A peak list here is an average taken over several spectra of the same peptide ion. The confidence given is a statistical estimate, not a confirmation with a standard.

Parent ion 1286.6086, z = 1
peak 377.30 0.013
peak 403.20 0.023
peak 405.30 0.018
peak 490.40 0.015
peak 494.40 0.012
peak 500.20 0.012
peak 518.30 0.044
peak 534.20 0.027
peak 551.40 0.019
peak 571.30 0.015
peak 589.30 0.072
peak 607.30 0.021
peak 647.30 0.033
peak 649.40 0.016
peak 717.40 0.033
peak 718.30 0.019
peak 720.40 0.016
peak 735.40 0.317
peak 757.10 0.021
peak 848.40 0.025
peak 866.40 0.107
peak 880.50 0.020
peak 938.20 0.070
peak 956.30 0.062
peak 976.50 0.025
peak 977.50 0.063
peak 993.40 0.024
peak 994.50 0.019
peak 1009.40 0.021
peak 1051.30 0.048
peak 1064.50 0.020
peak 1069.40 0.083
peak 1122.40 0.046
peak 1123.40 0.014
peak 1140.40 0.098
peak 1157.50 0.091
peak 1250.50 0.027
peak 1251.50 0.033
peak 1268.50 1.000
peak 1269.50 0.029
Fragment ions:
ion	m/z
parent-H2O+	1268.50
y7+	735.40
y8+	866.40
b10+	1140.40
y10+	1157.50
b9+	1069.40
b8+	956.30
b9-H2O+	1051.30
b10-H2O+	1122.40
Best match: EYQMPSGYLAK, probability 99%
Modifications: none; Chemical formula: C58H87N13O18S; Theoretical neutral mass: 1285.6013 Da; Bonds covered: 6 of 10; Order not shown by the fragments: Y2-Q3, P5-Y8

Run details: The material is from Gallus gallus. MS/MS fragmentation: CID. Fragments were measured at unit resolution, so match them within 0.5 m/z.